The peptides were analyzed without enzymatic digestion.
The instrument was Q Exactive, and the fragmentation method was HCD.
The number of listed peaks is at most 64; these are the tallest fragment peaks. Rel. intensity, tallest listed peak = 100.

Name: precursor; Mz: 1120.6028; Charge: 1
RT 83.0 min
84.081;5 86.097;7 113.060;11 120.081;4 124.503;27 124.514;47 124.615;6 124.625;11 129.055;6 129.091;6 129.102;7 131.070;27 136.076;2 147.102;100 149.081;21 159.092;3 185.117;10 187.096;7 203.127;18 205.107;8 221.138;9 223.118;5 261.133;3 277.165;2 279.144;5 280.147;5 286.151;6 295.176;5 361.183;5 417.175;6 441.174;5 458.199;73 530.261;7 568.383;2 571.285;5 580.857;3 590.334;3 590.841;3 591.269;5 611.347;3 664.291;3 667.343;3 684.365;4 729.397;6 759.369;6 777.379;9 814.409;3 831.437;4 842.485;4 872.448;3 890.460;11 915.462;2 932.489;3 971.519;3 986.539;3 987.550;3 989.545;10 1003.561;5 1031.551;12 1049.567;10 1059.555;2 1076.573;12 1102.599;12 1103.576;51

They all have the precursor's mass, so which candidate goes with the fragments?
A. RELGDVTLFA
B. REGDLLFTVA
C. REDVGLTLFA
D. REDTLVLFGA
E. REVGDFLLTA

Best fit: B
Matched ions (b and y): 3 for A, 7 for B, 2 for C, 2 for D and 2 for E.

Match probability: 99%
Explained peaks: 458.199 b4, 1103.576 p-NH3, 1031.551 b9, 1102.599 p-H2O, 86.097 Imm-L/I, 286.151 b2, 1003.561 a9, 571.285 b5, 831.437 b7, 684.365 b6, 120.081 Imm-F, 814.409 b7-NH3, 932.489 b8, 667.343 b6-NH3, 915.462 b8-NH3